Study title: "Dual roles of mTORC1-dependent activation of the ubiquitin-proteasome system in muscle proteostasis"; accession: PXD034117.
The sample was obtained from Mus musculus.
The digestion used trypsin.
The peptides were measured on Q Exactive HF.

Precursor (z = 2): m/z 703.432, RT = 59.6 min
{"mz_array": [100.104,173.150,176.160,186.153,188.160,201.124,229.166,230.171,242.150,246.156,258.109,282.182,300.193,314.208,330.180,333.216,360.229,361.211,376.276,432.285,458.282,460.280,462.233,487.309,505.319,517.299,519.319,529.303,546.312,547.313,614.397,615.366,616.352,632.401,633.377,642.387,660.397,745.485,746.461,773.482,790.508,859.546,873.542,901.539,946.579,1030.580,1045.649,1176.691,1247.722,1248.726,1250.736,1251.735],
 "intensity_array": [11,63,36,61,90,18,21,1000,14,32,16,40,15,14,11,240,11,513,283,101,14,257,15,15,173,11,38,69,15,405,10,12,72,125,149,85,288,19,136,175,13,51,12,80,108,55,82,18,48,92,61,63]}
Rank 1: [TMT6plex]-MVSLLQEK[TMT6plex]
Confidence: secure
Modified residues: a TMT 6/10/11-plex tag on the N-terminus and a TMT 6/10/11-plex tag on K8 | Intensity explained: 87% | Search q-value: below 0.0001 | Observed mass: 1404.849 Da
Peak assignments:
376.276 → y1
505.319 → y2
633.377 → y3
746.461 → y4
859.546 → y5
946.579 → y6
1045.649 → y7
361.211 → b1
460.280 → b2
547.313 → b3
660.397 → b4
773.482 → b5
901.539 → b6
1030.580 → b7
487.309 → y2-H2O
615.366 → y3-H2O
616.352 → y3-NH3
529.303 → b3-H2O
642.387 → b4-H2O
333.216 → a1
432.285 → a2
519.319 → a3
632.401 → a4
745.485 → a5
873.542 → a6
201.124 → int(SL)
242.150 → int(LQ)
258.109 → int(QE)
282.182 → int(VSL-H2O)
300.193 → int(VSL)
314.208 → int(SLL)
230.171 → intact tag